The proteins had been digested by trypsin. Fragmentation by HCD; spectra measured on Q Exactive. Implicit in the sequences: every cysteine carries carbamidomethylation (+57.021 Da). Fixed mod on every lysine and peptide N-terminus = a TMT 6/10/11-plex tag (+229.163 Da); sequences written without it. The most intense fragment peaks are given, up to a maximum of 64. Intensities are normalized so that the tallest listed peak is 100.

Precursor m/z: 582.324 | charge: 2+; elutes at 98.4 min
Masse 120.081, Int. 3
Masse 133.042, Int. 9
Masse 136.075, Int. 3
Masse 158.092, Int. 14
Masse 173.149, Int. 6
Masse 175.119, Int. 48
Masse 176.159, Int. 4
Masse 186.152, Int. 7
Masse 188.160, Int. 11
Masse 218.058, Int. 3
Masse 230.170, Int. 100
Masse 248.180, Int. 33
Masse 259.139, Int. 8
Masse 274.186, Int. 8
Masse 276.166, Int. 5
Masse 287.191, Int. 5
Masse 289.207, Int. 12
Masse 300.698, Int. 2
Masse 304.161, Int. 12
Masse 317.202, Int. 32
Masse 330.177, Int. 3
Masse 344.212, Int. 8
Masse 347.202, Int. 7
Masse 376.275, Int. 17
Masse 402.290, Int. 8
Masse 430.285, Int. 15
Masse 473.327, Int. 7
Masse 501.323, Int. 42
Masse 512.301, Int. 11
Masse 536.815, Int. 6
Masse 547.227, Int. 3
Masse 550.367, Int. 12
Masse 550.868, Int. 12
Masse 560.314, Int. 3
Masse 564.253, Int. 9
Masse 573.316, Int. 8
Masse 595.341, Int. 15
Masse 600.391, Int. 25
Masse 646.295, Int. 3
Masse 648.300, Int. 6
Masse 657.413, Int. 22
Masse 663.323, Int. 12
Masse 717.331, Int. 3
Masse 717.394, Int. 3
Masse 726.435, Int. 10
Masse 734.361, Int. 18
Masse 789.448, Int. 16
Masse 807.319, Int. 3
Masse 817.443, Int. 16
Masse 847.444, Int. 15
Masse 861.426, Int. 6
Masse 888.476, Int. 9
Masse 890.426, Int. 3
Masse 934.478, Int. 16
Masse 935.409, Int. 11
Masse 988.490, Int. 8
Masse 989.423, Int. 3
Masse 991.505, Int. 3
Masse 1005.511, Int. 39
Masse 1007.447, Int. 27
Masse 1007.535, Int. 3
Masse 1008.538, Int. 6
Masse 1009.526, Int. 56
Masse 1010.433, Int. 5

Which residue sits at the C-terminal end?
R, that is, arginine.

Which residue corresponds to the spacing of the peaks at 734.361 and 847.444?
Here the gap is 113.083, a match for leucine or isoleucine (L/I) with its residue mass of 113.084.

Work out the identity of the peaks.
175.12 is y1, 276.17 is y2, 347.20 is y3, 564.25 is y5, 663.32 is y6, 734.36 is y7, 847.44 is y8, 317.20 is b1, 430.29 is b2, 501.32 is b3, 600.39 is b4, 657.41 is b5, 817.44 is b6, 888.48 is b7, 158.09 is y1-17, 259.14 is y2-17, 330.18 is y3-17, 547.23 is y5-17, 646.30 is y6-17, 717.33 is y7-17, 289.21 is a1, 402.29 is a2, 473.33 is a3, 789.45 is a6, 573.32 is parent-18(2+), 218.06 is int(GC), 133.04 is immonium C(cam), 230.17 is whole tag

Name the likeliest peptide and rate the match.
SIAVGCATR (prob. 99%)